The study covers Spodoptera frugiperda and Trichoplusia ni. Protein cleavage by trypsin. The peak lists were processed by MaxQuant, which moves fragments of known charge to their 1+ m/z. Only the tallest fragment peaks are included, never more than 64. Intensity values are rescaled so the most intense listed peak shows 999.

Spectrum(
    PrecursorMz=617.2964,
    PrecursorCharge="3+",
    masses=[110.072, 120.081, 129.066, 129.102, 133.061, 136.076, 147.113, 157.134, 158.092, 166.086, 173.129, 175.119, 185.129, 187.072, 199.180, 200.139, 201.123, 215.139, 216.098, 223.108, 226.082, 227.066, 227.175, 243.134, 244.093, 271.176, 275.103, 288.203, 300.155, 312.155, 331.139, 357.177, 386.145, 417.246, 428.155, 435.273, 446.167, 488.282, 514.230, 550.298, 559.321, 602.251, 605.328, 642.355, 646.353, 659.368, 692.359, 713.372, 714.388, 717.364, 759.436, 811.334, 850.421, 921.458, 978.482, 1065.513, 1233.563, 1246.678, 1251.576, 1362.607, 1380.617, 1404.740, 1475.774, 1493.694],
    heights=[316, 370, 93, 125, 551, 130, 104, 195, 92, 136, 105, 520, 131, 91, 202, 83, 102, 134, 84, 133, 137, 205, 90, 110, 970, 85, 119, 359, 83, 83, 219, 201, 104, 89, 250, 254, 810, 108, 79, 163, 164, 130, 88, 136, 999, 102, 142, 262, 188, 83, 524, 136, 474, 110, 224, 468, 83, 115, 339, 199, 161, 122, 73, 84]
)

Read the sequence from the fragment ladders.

The 3+ precursor ion, m/z 617.2964, has neutral mass 1848.867 Da.

y series, reading in from the C-terminus, initial value water plus a proton (19.018):
y1 175.119: +156.101 = R
y2 288.203: +113.084 = L/I
y3 435.273: +147.070 = F
y4 550.298: +115.025 = D
y6 850.421: +300.123 = a gap (could be H + Y, or N + W, in either order)
y7 921.458: +71.037 = A
y8 978.482: +57.024 = G
y9 1065.513: +87.031 = S
y? 1251.576: +186.063 = a gap (could be W, or A + D, or E + G, in either order)
y? 1380.617: +129.041 = E
y? 1493.694: +113.077 = L/I
Last y -> MH+ (whole peptide): 356.18 = a gap (residues unknown)

b-ion series, N-terminus onward, starting at 1.007 (a proton):
b2 244.093: +243.086 = a gap (could be D + Q, or E + N, or G + W, in either order)
b3 357.177: +113.084 = L/I

Reading, N- to C-terminus: {243.086}LLE{186.063}SGA{300.123}DFLR (unresolved stretches are given as masses). Leu and Ile weigh the same, so both are written L.

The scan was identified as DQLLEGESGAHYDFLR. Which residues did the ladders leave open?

243.086: DQ, 243.086 by calculation
186.063: GE, 186.064 by calculation
300.123: HY, 300.122 by calculation
Peptide mass: 1848.864 Da (calculated).

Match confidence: 99%
Fragment matches:
y1 +R: 175.12
y2 +L: 288.20
y3 +F: 435.27
y4 +D: 550.30
y6 +HY: 850.42
y7 +A: 921.46
y8 +G: 978.48
y9 +S: 1065.51
y11 +GE: 1251.58
y12 +E: 1380.62
y13 +L: 1493.69
b2 +DQ: 244.09
b3 +L: 357.18
y1-NH3: 158.09
y2-NH3: 271.18
y11-H2O: 1233.56
y12-H2O: 1362.61
b2-H2O: 226.08
b2-NH3: 227.07
a2: 216.10
internal GA: 129.07
internal EG: 187.07
internal LL-CO: 199.18
internal LE-CO: 215.14
internal LL: 227.18
internal LE: 243.13
internal LEG: 300.16
immonium H: 110.07
immonium F: 120.08
immonium Y: 136.08